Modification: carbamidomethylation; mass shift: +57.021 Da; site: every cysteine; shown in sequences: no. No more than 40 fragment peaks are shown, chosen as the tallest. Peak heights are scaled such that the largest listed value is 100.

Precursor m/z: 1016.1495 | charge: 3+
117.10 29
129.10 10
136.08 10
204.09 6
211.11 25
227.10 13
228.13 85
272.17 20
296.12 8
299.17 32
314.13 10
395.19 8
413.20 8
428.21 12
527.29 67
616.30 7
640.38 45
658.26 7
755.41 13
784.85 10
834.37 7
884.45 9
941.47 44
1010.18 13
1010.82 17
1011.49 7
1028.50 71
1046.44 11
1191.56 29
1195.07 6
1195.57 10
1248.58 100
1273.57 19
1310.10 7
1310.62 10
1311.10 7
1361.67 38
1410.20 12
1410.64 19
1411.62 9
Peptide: VQAEN(+0.98)DFGKGPEPESVIGYSGEDLPSAPR, probability 90%
Modifications: deamidation on N5
Precursor error: +2.1 ppm
Share of listed intensity explained: 78%
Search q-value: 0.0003
Protein: Isoform 4 of Neurofascin (NFASC, O94856-4)
Residues whose order the peaks leave open: V1-Q2, N5-D6, F7-E12, P13-V16, P25-A27, P28-R29
Peak identities: 1248.58 y(12); 228.13 b(2); 1028.50 y(10); 527.29 y(5); 640.38 y(6); 941.47 y(9); 1361.67 y(13); 299.17 b(3); 1191.56 y(11); 211.11 b(2)-NH3; 272.17 y(2); 1273.57 b(12); 227.10 internal PE; 755.41 y(7); 428.21 b(4); 136.08 imm(Y); 314.13 internal PES; 784.85 b(15)-H2O^2; 884.45 y(8); 296.12 internal PES-H2O; 413.20 internal PESV; 658.26 b(6); 834.37 b(16)-H2O^2

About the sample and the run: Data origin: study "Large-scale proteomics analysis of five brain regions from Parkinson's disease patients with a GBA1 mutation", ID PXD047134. The sample under study is from Homo sapiens. Experimental condition: material: brain tissue; clinical group: idiopathic Parkinson's disease. Digested with trypsin. The instrument was Q Exactive HF, and the fragmentation method was HCD.